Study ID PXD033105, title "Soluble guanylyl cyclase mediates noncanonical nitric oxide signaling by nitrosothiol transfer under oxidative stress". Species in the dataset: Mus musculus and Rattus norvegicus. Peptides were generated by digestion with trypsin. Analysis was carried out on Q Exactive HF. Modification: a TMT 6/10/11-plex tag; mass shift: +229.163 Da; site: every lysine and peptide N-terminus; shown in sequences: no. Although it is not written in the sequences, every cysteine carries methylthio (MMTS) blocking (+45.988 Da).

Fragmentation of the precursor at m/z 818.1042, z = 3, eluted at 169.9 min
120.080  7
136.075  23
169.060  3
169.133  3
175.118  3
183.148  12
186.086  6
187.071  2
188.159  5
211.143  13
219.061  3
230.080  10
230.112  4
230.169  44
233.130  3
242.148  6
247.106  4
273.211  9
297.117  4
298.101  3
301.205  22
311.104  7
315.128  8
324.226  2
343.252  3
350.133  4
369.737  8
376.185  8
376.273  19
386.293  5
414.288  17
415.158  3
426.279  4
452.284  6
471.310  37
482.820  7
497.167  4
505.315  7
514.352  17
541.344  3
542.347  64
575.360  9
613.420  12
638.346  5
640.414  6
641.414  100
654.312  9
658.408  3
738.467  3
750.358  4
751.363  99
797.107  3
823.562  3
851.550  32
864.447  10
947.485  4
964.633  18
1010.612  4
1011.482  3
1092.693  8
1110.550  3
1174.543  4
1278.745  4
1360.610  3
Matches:
1. AIGAVPLIQGEYM[Oxidation]IPCEK (very strong, 99%)
PTMs: oxidation on M13
Elemental formula: C104[13C]8H184N22[15N]2O30S3
Mass error: -3.0 ppm
Matched intensity: 87%
Order not shown by the fragments: G10-E11
Ions assigned: {"376.273": "y1", "505.315": "y2", "654.312": "y3", "751.363": "y4", "376.185": "y4++", "864.447": "y5", "1011.482": "y6", "1174.543": "y7", "1360.610": "y9", "301.205": "b1", "414.288": "b2", "471.310": "b3", "542.347": "b4", "641.414": "b5", "738.467": "b6", "851.550": "b7", "964.633": "b8", "1092.693": "b9", "1278.745": "b11", "947.485": "y6-CH4SO", "1110.550": "y7-CH4SO", "273.211": "a1", "386.293": "a2", "514.352": "a4", "613.420": "a5", "169.060": "GE-H2O internal", "183.148": "PL-CO internal", "186.086": "QG internal", "187.071": "GE internal", "211.143": "PL internal", "242.148": "IQ internal", "297.117": "QGE-H2O internal", "311.104": "YM[Oxidation] internal", "315.128": "QGE internal", "324.226": "PLI internal", "350.133": "GEY internal", "452.284": "PLIQ internal", "497.167": "GEYM[Oxidation] internal", "638.346": "PLIQGE internal", "136.075": "Imm-Y", "230.169": "intact tag"}